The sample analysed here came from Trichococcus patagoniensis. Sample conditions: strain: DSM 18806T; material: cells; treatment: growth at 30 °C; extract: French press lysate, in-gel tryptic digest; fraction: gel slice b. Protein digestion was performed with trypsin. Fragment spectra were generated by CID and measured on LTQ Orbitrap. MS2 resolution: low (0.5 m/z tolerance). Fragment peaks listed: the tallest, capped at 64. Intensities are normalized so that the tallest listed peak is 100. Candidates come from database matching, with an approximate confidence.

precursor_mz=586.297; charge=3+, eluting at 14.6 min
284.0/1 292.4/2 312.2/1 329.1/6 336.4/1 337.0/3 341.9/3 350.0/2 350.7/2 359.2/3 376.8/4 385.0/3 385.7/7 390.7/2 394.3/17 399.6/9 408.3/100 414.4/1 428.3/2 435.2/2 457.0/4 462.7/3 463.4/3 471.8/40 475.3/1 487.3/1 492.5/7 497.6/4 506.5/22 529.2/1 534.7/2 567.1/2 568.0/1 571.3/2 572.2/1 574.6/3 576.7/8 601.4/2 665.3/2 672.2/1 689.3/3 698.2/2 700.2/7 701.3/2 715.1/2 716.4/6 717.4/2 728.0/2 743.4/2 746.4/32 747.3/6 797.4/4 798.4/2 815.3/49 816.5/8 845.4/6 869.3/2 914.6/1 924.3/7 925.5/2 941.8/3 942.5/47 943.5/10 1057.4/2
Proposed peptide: SRDKNVDPVGTC[Carbamidomethyl]VGPR
Probability correct: 0.99
Mods: carbamidomethylation on C12
Chemical formula: C71H121N25O25S
Share of listed intensity explained: 73%
Source protein: Transcription termination/antitermination protein NusA (nusA, A0A2T5IK92)
Taxon: Trichococcus patagoniensis
Neutral mass: 1755.869 Da
Identified fragments: 408.3 -> b7^2+; 815.3 -> b7; 942.5 -> y9; 471.8 -> y9^2+; 746.4 -> y7; 506.5 -> b9^2+; 943.5 -> y9 isotope; 576.7 -> b11-NH3^2+ or b11-H2O^2+; 816.5 -> b7 isotope; 700.2 -> b6; 329.1 -> y3; 747.3 -> y7 isotope; 845.4 -> y8; 359.2 -> b3; 689.3 -> y6; 428.3 -> y4; 715.1 -> b13^2+; 534.7 -> b10^2+; 601.4 -> b5; 665.3 -> b12^2+; 701.3 -> b6 isotope